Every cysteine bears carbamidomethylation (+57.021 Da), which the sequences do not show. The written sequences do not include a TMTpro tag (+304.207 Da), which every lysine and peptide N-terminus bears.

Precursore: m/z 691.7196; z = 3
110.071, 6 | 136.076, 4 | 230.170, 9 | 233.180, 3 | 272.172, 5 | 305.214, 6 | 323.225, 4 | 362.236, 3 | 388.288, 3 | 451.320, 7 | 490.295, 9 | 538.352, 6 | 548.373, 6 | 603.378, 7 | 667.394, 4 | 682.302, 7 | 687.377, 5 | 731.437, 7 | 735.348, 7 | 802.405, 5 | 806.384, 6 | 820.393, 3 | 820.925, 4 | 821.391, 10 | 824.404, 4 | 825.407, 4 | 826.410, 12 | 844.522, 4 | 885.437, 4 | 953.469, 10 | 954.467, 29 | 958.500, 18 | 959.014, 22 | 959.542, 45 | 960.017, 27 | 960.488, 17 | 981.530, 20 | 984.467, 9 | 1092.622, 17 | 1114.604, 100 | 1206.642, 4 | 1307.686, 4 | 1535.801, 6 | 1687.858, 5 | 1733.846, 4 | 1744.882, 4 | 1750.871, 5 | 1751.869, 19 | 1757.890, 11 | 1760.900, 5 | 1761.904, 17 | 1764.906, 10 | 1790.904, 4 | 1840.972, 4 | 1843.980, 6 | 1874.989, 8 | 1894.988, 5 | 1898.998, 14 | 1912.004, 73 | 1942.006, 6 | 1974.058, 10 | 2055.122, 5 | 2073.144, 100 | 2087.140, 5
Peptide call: GQIQLDPQTVESK plus a sodium ion in place of a proton (+21.982 Da), site not determined [low]
Observed mass: 2072.137 Da
Annotated peaks: 305.214 whole tag, 362.236 b1, 451.320 y1, 490.295 b2, 538.352 y2, 603.378 b3, 667.394 y3, 731.437 b4, 844.522 b5, 981.530 b6, 1092.622 y7, 1206.642 b8, 1307.686 b9, 1535.801 b11, 2073.144 parent

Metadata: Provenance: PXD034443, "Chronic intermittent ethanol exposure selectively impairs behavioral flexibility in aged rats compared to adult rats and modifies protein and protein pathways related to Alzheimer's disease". The sample was taken from Rattus norvegicus. Experimental condition: material: hippocampus; time: young adult (8 weeks old at start); tmt mix: ethanol gavage and water gavage rats; fraction: 23. Proteolysis: trypsin. Measurements were performed with Q Exactive HF as the instrument.